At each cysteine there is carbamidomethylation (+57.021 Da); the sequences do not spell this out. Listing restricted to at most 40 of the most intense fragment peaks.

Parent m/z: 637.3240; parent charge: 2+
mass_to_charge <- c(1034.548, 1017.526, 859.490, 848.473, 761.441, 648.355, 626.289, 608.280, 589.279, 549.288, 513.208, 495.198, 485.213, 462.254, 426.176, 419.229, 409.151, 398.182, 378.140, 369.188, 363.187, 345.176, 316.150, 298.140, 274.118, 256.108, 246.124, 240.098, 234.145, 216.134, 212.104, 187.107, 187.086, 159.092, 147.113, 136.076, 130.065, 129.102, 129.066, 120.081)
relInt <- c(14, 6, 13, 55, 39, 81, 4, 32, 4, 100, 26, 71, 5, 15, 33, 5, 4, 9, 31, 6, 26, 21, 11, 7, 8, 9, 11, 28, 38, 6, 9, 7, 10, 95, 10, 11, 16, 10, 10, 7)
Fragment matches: {"y1-H2O+": 129.102, "y1+": 147.113, "W immonium": 159.092, "internal-VS": 187.107, "a2+": 212.104, "y2-H2O+": 216.134, "y2+": 234.145, "b2+": 240.098, "internal-WS-CO": 246.124, "internal-WS-H2O": 256.108, "internal-WS": 274.118, "internal-SVE-H2O": 298.140, "internal-SVE": 316.150, "y3-H2O+": 345.176, "y3+": 363.187, "a3+": 398.182, "b3-NH3+": 409.151, "b3+": 426.176, "y4+": 462.254, "a4+": 485.213, "b4-H2O+": 495.198, "b4+": 513.208, "y5+": 549.288, "b5-H2O+": 608.280, "b5+": 626.289, "y6+": 648.355, "y7+": 761.441, "y8+": 848.473, "y9-NH3+": 1017.526, "y9+": 1034.548}
Rank 1: [Gln->pyro-Glu]-QQWSLVSVESK, probability 99%
Theoretical neutral mass: 1272.6350 Da
Error: -1.2 ppm
Explained intensity: 88%
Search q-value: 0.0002
Neutral mass: 1272.633 Da
Residues the ladder does not order: Q1-Q2

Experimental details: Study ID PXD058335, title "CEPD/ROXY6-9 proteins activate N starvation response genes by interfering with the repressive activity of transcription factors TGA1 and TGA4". Species sampled: Arabidopsis thaliana. Experimental condition: strain: Col-0; material: root; treatment: biotin 150 µM, 1 h; extract: streptavidin pull-down of biotinylated proteins. Proteins were digested with trypsin. Measurements were performed with Q Exactive HF as the instrument. The peak lists were processed by MaxQuant, which moves fragments of known charge to their 1+ m/z.